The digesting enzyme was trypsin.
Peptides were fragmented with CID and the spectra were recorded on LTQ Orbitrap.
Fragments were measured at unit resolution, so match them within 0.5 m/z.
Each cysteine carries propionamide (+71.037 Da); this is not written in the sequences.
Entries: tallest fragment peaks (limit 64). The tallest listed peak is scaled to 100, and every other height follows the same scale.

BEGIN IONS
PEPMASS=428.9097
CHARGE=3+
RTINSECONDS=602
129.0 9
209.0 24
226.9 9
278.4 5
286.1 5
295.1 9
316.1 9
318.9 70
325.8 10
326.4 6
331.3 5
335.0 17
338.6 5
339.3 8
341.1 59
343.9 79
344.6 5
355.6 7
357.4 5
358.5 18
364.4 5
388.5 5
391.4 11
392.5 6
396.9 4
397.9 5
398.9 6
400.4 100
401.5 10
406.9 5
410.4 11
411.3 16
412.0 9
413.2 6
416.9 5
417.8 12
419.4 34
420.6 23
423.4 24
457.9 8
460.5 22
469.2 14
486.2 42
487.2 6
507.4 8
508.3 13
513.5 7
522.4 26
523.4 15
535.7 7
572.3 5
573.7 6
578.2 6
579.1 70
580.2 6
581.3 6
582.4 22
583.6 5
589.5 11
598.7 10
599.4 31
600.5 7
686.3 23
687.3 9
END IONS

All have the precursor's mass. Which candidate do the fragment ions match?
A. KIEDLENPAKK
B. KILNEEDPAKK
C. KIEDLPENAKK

Answer: C
How many b and y ions match? 9 for A, 8 for B and 12 for C.

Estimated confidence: almost certain, 99%
Peak annotations: 460.5 = y(4), 589.5 = y(5), 295.1 = y(5)(2+), 686.3 = y(6), 343.9 = y(6)(2+), 400.4 = y(7)(2+), 457.9 = y(8)(2+), 522.4 = y(9)(2+), 579.1 = y(10)(2+), 486.2 = b(4), 599.4 = b(5), 469.2 = b(4)-17, 487.2 = b(4)+i, 600.5 = b(5)+i, 687.3 = y(6)+i